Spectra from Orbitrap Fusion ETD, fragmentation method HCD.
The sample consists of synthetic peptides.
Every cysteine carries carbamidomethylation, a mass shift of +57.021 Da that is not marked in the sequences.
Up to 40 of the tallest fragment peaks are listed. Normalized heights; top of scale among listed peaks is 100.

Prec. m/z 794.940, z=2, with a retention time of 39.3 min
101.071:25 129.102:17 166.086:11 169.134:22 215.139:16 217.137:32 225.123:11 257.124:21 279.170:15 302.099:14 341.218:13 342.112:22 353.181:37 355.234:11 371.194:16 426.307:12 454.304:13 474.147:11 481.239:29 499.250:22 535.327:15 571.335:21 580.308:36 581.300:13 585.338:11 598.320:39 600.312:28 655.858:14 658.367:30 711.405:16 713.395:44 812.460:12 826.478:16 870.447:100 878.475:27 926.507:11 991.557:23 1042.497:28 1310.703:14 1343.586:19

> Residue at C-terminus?
That is phenylalanine (F).

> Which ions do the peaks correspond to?
101.071 imm Q
166.086 y1
215.139 a2
225.123 b2-18
257.124 internal-QQ
279.170 y2
341.218 internal-QVI
353.181 b3-18
371.194 b3
481.239 b4-18
499.250 b4
535.327 y4
580.308 b5-18
598.320 b5
655.858 b11(2+)
711.405 b6
878.475 y7
991.557 y8
1310.703 b11

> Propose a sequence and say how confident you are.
{"ELQQVISQQKQIF": "99%"}

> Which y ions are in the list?
y1, y2, y4, y7 and y8.

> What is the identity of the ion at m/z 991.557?
Peak at m/z 991.557, assigned y8: the last 8 residues (ISQQKQIF), charge 1+.